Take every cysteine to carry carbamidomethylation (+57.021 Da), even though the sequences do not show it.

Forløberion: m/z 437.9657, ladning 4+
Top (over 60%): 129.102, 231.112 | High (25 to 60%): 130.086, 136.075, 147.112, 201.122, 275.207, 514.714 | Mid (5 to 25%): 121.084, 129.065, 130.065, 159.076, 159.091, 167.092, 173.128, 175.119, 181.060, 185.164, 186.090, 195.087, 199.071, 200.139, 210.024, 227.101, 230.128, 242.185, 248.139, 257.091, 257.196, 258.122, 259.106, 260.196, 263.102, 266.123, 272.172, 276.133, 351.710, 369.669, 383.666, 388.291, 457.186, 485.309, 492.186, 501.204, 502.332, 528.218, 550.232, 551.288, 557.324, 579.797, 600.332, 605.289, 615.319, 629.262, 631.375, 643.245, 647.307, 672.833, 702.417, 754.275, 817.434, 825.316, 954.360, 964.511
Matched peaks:
* 147.112 = y1 +K
* 275.207 = y2 +K
* 388.291 = y3 +I
* 502.332 = y4 +N
* 631.375 = y5 +E
* 702.417 = y6 +A
* 351.710 = y6++
* 817.434 = y7 +D
* 964.511 = y8 +F
* 551.288 = y9++ +H
* 579.797 = y10++ +G
* 615.319 = y11++ +A
* 672.833 = y12++ +D
* 276.133 = b2 +QF
* 129.102 = y1-H2O
* 130.086 = y1-NH3
* 257.196 = y2-H2O
* 485.309 = y4-NH3
* 258.122 = b2-H2O
* 259.106 = b2-NH3
* 501.204 = b4-H2O
* 629.262 = b6-H2O
* 383.666 = b7-H2O++
* 514.714 = b9-H2O++
* 550.232 = b10-H2O++
* 248.139 = a2
* 266.123 = int. AGH
Putative peptide: QFQDAGHFDAENIKK at M+1 [high, 90%]
Modified residues: none
Monoisotopic mass: 1746.8325 Da
Cleavages seen: 13 of 14
Species: Homo sapiens
Observed mass: 1747.834 Da (M+1 peak)
Order taken from the database: Q1-F2

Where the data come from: The sample comes from Homo sapiens. The sample: material: lung tissue; clinical group: adjacent non-malignant lung tissue; method: nanoLC-MS/MS, Q Exactive Plus, data-dependent, label-free. The digesting enzyme was trypsin. Peptide fragmentation: HCD.